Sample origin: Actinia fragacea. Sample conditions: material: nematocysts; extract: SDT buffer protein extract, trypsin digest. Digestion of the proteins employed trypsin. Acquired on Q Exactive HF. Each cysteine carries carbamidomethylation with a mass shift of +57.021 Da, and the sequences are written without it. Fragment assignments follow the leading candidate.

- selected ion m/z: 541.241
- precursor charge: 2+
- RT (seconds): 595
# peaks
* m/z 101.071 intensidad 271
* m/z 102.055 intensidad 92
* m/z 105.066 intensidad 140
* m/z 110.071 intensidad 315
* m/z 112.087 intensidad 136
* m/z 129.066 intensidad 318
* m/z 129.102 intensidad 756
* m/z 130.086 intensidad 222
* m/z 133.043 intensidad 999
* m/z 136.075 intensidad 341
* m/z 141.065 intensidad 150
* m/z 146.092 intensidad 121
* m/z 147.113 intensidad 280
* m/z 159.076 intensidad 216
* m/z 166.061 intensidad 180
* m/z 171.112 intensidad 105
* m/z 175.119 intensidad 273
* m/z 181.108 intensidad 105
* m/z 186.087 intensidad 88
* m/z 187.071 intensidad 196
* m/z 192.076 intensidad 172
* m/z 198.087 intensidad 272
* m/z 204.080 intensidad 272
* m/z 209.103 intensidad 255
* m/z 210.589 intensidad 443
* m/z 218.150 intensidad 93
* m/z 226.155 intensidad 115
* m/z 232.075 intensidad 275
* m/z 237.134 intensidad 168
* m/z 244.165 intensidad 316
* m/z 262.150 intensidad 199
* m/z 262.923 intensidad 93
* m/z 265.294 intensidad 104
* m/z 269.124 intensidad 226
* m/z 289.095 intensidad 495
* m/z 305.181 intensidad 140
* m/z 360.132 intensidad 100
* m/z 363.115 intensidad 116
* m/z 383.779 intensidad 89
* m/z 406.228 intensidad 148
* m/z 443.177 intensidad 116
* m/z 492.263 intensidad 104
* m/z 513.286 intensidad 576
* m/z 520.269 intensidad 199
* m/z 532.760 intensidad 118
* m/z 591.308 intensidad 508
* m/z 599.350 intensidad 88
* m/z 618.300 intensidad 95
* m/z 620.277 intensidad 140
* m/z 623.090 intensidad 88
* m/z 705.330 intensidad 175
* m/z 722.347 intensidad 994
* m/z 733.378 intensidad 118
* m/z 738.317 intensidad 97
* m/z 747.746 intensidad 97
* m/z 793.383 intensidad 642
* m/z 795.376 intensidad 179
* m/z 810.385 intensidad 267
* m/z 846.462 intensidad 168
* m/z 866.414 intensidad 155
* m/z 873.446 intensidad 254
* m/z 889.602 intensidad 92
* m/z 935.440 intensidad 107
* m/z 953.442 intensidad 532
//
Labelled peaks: immonium C(cam) = 133.04, y7 = 722.35, y1-H2O = 129.10, y8 = 793.38, y6 = 591.31, b3 = 289.10, b2 = 129.07, y1 = 147.11, a2 = 101.07, y1-NH3 = 130.09, y5 = 520.27, y4 = 406.23, y3 = 305.18, internal-CAM = 363.12, b4 = 360.13, y2 = 218.15
Likeliest peptide: GACAMANTSAK (99%)
Calculated mass: 1080.4692 Da
Share of listed intensity explained: 41%
Bonds covered: 9 of 10
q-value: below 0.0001
Neutral mass: 1080.467 Da